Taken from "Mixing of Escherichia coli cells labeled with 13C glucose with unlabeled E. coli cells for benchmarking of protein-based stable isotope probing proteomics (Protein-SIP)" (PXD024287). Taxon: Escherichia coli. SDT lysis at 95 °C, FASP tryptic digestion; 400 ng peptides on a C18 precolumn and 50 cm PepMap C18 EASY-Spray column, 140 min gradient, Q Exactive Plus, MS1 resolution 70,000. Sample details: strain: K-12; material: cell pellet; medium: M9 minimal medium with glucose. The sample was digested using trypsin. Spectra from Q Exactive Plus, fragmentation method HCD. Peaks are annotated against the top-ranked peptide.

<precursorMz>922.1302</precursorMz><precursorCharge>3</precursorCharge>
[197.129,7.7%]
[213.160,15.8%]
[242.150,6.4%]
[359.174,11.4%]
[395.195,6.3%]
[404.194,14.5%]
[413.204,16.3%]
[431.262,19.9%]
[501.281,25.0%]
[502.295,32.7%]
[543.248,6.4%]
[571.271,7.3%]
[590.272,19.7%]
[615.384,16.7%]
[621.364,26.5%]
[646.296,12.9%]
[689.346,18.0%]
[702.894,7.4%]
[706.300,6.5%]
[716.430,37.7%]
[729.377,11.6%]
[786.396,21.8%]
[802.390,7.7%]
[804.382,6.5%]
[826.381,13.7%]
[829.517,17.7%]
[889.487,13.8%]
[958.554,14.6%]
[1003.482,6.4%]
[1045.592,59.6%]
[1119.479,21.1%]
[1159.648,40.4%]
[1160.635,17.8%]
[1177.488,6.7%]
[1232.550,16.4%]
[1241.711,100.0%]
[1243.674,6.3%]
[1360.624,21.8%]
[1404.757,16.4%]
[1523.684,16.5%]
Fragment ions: 431.262 is y4, 502.295 is y5, 615.384 is y6, 716.430 is y7, 829.517 is y8, 958.554 is y9, 1045.592 is y10, 1241.711 is y12, 621.364 is y12^2, 1404.757 is y13, 702.894 is y13^2, 404.194 is b5, 590.272 is b6, 689.346 is b7, 1119.479 is b11, 1232.550 is b12, 1360.624 is b13, 1523.684 is b14, 197.129 is internal PV, 242.150 is internal IQ, 413.204 is internal PVSE
Candidates:
- GAAGFWVEN[Deamidated]GEIQYPVSEITIAGNLK (0.95)
Modified residues: deamidation on N9
Elemental formula: C126H190N30O40
Calculated monoisotopic mass: 2763.3756 Da
Precursor error: -2.5 ppm
Bonds covered: 14 of 25
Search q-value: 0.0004
Residues the ladder does not order: G1-F5, E8-E11, P15-V16, G23-K26